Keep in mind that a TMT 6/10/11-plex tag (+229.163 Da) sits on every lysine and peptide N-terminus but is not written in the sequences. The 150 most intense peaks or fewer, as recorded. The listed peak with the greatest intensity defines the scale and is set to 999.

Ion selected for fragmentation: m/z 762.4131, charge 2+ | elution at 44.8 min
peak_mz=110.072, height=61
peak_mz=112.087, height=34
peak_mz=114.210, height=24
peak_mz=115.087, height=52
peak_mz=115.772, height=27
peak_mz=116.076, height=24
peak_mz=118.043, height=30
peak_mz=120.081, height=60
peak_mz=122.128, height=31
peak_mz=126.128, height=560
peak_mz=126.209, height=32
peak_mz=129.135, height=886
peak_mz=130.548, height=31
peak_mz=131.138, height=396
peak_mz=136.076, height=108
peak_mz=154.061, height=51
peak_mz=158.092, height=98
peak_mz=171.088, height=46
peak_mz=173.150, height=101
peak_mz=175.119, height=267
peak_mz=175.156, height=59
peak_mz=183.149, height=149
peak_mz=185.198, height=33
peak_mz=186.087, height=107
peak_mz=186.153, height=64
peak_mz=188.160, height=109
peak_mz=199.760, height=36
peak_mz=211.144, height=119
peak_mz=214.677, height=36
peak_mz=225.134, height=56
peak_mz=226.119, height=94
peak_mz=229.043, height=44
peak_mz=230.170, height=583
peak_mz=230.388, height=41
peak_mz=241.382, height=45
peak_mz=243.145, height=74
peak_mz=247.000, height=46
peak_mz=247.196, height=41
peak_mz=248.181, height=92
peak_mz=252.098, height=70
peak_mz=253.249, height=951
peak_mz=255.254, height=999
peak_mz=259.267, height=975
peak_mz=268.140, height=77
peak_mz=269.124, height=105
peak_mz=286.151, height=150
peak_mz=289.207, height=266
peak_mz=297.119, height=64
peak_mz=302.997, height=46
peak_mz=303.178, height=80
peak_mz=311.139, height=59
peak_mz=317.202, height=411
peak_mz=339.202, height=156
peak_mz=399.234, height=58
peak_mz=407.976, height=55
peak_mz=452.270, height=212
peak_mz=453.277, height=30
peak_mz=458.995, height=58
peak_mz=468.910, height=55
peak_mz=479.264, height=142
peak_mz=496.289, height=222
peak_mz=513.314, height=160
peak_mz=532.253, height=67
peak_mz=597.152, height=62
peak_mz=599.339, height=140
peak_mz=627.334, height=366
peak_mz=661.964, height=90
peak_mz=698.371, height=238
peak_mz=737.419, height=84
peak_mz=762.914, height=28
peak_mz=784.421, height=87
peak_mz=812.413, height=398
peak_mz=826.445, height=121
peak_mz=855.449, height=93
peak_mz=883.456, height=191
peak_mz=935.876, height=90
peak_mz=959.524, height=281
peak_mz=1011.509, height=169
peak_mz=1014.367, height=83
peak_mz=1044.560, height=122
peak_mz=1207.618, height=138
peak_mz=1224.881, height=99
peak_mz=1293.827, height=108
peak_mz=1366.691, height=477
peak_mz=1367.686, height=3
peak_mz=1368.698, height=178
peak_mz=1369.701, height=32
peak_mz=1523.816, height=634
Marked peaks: 129.135 -> tag reporter | 1523.816 -> p | 230.170 -> intact tag | 126.128 -> tag reporter | 317.202 -> b1 | 812.413 -> b5 | 131.138 -> tag reporter | 627.334 -> b3 | 175.119 -> y1 | 289.207 -> a1 | 698.371 -> b4 | 496.289 -> y4-17 | 452.270 -> a2 | 883.456 -> b6 | 1011.509 -> b7 | 513.314 -> y4 | 339.202 -> int QPL | 286.151 -> y2-17 | 599.339 -> a3 | 1207.618 -> y10 | 1044.560 -> y9 | 826.445 -> y7 | 136.076 -> Y immonium | 158.092 -> y1-17 | 784.421 -> a5 | 303.178 -> y2 | 120.081 -> F immonium | 399.234 -> y3-17 | 112.087 -> R-17 immonium | 453.277 -> a2 isotope
Peptide candidates:
  SYFANAQPLQR (confidence 0.99)
Precursor mass error: +1.4 ppm; Bond coverage: 9 of 10; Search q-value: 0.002; Neutral mass: 1522.812 Da; Termini: one end was not made by the enzyme

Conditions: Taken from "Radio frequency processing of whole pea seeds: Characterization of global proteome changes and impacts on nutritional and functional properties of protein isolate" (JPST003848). Organism: Lathyrus oleraceus subsp. oleraceus. Sample conditions: material: seed protein isolate. Digestion: trypsin. MS instrument: Q Exactive.